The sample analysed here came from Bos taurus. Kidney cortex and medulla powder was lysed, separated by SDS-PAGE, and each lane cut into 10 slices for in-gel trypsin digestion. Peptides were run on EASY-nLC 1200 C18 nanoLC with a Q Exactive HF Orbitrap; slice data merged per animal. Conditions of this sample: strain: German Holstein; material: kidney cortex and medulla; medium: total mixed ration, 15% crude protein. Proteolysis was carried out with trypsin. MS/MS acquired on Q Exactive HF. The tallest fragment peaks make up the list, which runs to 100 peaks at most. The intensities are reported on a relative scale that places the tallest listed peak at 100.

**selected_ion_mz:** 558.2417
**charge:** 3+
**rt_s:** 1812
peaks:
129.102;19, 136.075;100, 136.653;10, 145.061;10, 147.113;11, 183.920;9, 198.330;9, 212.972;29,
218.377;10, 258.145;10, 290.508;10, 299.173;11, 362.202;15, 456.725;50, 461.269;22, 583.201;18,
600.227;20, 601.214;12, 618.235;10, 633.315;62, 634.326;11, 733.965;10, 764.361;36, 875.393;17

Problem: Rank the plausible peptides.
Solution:
  SGENETYQMGDVSQK (confidence 99%)

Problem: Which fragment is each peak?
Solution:
- Imm-Y, 136.075
- y6, 633.315
- y7, 764.361
- y4, 461.269
- b6-H2O, 600.227
- y1-H2O, 129.102
- y8-NH3, 875.393
- y3, 362.202
- b6-NH3, 601.214
- y1, 147.113
- b6, 618.235
- y2-NH3, 258.145
- b2, 145.061

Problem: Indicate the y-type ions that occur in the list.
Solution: y1, y3, y4, y6 and y7.